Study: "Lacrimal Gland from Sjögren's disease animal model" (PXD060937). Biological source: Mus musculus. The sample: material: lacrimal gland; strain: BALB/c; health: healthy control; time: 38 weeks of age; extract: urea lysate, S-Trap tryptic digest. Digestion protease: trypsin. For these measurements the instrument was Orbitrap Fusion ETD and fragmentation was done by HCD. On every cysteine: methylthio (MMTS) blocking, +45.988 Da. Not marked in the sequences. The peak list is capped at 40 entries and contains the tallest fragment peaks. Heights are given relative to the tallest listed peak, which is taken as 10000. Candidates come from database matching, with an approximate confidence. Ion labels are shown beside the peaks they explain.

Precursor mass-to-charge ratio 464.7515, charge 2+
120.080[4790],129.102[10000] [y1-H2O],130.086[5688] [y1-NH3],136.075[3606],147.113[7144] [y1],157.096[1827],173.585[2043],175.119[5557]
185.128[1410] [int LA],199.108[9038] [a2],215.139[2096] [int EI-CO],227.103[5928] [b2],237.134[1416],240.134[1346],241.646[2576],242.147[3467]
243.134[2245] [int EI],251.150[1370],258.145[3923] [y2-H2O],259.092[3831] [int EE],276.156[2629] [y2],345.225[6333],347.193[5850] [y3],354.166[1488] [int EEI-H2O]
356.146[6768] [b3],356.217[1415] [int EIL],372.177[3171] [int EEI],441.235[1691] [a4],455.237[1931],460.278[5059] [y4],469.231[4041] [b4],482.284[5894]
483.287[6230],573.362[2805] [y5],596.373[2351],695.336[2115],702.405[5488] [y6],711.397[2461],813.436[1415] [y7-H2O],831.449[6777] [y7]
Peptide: PEEILAEK
Est. probability: 99%
Could also be: -
Elemental formula: C41H69N9O15 | Error: -3.1 ppm | Backbone bonds with an ion: 7 of 7 | Precursor neutral mass: 927.488 Da | Order not shown by the fragments: none